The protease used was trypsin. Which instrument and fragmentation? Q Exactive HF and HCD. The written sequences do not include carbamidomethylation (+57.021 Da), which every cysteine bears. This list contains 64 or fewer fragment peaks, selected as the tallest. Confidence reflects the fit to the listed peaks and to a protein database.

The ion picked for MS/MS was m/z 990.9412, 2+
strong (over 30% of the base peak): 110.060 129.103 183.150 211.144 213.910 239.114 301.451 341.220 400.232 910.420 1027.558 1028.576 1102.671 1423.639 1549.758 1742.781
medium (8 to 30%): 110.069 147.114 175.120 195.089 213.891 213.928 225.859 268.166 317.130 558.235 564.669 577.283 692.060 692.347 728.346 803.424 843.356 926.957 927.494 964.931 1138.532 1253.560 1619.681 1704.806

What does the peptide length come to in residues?
A total of 17 residues.

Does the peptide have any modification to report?
Yes. Modification entry: dioxidation on W11.

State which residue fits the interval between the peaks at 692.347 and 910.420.
For a gap of 218.073, the match is tryptophan (W) with dioxidation, with residue mass 218.069.

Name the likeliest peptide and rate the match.
THGFDGLDLDW(diox)EYPGAR (highly likely)

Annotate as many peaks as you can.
[(110.069, "imm. H"), (175.120, "y1"), (239.114, "b2"), (400.232, "y4"), (558.235, "b5"), (692.347, "y6"), (728.346, "b7"), (843.356, "b8"), (910.420, "y7"), (1138.532, "y9"), (1253.560, "y10"), (1423.639, "y12"), (1742.781, "y15")]

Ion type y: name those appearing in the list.
y1, y4, y6, y7, y9, y10, y12 and y15.

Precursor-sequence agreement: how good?
The m/z calculates to 990.9398, so the error is +1.5 ppm.